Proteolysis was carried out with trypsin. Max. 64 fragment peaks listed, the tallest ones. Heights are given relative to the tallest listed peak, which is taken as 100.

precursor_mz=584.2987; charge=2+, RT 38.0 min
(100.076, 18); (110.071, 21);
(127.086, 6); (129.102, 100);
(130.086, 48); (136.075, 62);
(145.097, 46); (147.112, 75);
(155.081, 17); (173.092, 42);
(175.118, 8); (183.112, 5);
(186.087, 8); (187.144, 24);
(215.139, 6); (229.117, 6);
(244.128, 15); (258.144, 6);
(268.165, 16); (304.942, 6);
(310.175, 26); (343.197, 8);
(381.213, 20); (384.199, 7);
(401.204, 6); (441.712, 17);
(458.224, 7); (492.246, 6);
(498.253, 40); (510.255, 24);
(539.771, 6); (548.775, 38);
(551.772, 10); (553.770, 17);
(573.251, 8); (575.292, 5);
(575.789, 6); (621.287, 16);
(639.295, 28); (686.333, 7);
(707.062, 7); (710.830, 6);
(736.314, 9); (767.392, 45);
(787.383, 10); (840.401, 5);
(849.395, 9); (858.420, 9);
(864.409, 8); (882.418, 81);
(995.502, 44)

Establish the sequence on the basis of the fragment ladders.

The precursor's neutral mass is 1166.583 Da, given m/z 584.2987 and charge 2+.

y series read C-terminus first; origin at water plus a proton (19.018):
y1 147.112: +128.094 = K
y2 310.175: +163.063 = Y
y3 381.213: +71.038 = A
y4 510.255: +129.042 = E
y5 639.295: +129.040 = E
y6 767.392: +128.097 = K
y7 882.418: +115.026 = D
y8 995.502: +113.084 = L/I
Intact peptide (MH+) less the final y ion: 172.09 = a gap that fits A + T (order open)

The b-ion series, read from the N-terminus, with a start of 1.007 (one proton):
b2 173.092: +172.085 = a gap that fits A + T (order open)
b4 401.204: +228.112 = a gap that fits D + L/I, or E + V, or M + P (order open)
b 787.383: +386.179 = residues not identified by this step
b 858.420: +71.037 = A
From the final b ion to the whole peptide (MH+ minus water): 291.16 = a gap that fits K + Y (order open)

These singly charged ions give only part of the sequence: [172.085]LDKEEAYK. L is written for L/I.

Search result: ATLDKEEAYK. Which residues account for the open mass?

Gap 172.085 -> AT (172.085)
Total: 1166.582 Da calculated, 1166.583 Da from the precursor.

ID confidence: 99%
Fragment matches: y1-H2O at 129.102, y1-NH3 at 130.086, Imm-Y at 136.075, a2 at 145.097, y1 at 147.112, b2-H2O at 155.081, b2 at 173.092, int TL-CO at 187.144, int TL at 215.139, int LD at 229.117, int DK at 244.128, int KE at 258.144, b3-H2O at 268.165, y2 at 310.175, y3 at 381.213, y6++ at 384.199, b4 at 401.204, y7++ at 441.712, int KEEA at 458.224, y4-H2O at 492.246, y8++ at 498.253, y4 at 510.255, y9-H2O++ at 539.771, y9++ at 548.775, parent-H2O++ at 575.292, parent-NH3++ at 575.789, y5-H2O at 621.287, y5 at 639.295, y6 at 767.392, b7 at 787.383, b8-H2O at 840.401, b8 at 858.420, y7-H2O at 864.409, y7 at 882.418, y8 at 995.502